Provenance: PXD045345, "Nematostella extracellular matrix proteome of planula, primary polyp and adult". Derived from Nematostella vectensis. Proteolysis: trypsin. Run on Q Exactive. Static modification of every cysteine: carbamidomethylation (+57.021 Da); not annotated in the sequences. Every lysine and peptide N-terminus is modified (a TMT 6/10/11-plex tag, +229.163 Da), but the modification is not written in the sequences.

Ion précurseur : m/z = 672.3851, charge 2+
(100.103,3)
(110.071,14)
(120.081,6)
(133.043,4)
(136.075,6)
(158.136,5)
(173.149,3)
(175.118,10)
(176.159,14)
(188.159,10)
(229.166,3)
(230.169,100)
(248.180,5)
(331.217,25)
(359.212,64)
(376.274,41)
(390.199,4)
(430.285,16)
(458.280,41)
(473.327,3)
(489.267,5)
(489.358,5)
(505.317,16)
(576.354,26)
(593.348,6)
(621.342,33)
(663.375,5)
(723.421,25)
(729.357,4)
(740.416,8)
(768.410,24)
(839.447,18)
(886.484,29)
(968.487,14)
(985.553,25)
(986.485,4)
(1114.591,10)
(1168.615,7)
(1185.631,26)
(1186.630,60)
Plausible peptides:
- EVYFAEK | 0.99
Calculated mass: 1342.7538 Da; Error: +1.3 ppm; Bonds covered: 6 of 6; Neutral mass: 1342.756 Da; Order taken from the database: none
Matched peaks: 120.08 is imm(F) | 136.08 is imm(Y) | 230.17 is tag ion | 331.22 is a1 | 359.21 is b1 | 376.27 is y1 | 430.29 is a2 | 458.28 is b2 | 505.32 is y2 | 576.35 is y3 | 593.35 is a3 | 621.34 is b3 | 663.38 is precursor-H2O²⁺ | 723.42 is y4 | 740.42 is a4 | 768.41 is b4 | 839.45 is b5 | 886.48 is y5 | 968.49 is b6 | 985.55 is y6